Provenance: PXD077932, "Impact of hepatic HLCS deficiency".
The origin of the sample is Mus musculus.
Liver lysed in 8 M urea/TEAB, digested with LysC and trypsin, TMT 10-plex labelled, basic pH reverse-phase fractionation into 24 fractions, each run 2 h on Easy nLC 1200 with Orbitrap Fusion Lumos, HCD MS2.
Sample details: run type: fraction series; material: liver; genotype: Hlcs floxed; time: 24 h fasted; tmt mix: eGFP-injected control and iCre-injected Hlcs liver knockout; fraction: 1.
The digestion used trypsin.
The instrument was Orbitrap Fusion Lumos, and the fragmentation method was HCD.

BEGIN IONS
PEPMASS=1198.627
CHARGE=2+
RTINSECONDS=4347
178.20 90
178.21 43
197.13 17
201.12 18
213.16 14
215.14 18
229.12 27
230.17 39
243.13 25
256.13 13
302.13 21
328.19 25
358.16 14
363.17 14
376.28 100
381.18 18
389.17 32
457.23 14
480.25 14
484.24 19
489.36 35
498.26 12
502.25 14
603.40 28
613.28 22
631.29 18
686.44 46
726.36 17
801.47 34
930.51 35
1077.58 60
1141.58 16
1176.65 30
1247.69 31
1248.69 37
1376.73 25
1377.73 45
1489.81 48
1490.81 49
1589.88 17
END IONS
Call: ELSSVDLVIEAVFEDM[Oxidation]NLK[TMT6plex] (prob. 90%)
Modifications: oxidation on M16 and a TMT 6/10/11-plex tag on K19 | Chemical formula: C103[13C]4H175N22[15N]O36S | Matched intensity: 67% | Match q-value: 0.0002 | From protein: Peroxisomal bifunctional enzyme (Ehhadh, Q9DBM2) | Protein positions: 366-384 | Organism: Mus musculus | Precursor neutral mass: 2395.239 Da
Peaks accounted for: 376.28 = y1 +K[TMT6plex] | 489.36 = y2 +L | 603.40 = y3 +N | 1141.58 = y7 | 243.13 = b2 +EL | 631.29 = b6 | 686.44 = y4-CH4SO | 801.47 = y5-CH4SO | 930.51 = y6-CH4SO | 1077.58 = y7-CH4SO | 1176.65 = y8-CH4SO | 1247.69 = y9-CH4SO | 1376.73 = y10-CH4SO | 1489.81 = y11-CH4SO | 498.26 = b5-H2O | 613.28 = b6-H2O | 726.36 = b7-H2O | 215.14 = a2 | 302.13 = internal-SVD | 328.19 = internal-VDL | 389.17 = internal-SSVD | 230.17 = intact tag | 1248.69 = y9-CH4SO M+1 | 1490.81 = y11-CH4SO M+1